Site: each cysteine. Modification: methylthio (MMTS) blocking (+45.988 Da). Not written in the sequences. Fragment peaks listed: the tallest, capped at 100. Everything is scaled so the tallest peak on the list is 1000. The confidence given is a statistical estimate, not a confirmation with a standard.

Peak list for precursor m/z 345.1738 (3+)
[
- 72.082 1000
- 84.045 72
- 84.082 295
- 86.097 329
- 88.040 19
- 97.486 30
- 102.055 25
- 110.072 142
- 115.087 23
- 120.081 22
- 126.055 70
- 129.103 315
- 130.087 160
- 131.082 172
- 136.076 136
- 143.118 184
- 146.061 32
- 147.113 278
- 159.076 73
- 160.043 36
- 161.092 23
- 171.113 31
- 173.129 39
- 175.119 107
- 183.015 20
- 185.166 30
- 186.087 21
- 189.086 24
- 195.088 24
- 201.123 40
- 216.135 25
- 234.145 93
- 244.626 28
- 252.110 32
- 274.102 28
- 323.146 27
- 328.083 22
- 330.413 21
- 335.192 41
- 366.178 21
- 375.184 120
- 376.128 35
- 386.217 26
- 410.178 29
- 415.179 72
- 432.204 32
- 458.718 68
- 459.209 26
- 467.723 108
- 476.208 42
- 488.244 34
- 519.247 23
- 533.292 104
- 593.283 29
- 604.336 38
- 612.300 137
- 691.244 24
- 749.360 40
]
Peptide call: VANHSW[Trp->Kynurenin]TSK (fairly confident, 90%)
Calculated mass: 1032.4989 Da
Explained intensity: 64%
Bonds covered: 7 of 8
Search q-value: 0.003
Protein: Obg-like ATPase 1 (OLA1, P38219)
Taxon: Saccharomyces cerevisiae
Identified fragments:
V immonium 72.082
K-17 immonium 84.082
H immonium 110.072
y1-18 129.103
y1-17 130.087
a2 143.118
y1 147.113
internal TS-28 161.092
b2 171.113
internal AN 186.087
internal TS 189.086
y2-18 216.135
y2 234.145
internal NH 252.110
internal ANH 323.146
y3 335.192
y6-18^2+ 366.178
y6^2+ 375.184
internal ANHS 410.178
y7^2+ 432.204
y8-18^2+ 458.718
y8-17^2+ 459.209
y8^2+ 467.723
y5 612.300
y6 749.360

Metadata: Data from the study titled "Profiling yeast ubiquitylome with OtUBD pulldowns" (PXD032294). The origin of the sample is Saccharomyces cerevisiae. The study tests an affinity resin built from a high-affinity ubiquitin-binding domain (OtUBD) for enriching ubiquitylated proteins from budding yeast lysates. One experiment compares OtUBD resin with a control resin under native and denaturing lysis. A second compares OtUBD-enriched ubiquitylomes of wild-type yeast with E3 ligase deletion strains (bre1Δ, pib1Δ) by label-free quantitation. Sample conditions: material: whole cell lysate, affinity pulldown eluate; medium: YPD; time: mid-exponential phase. Proteolytic enzyme: trypsin. Spectra from Q Exactive.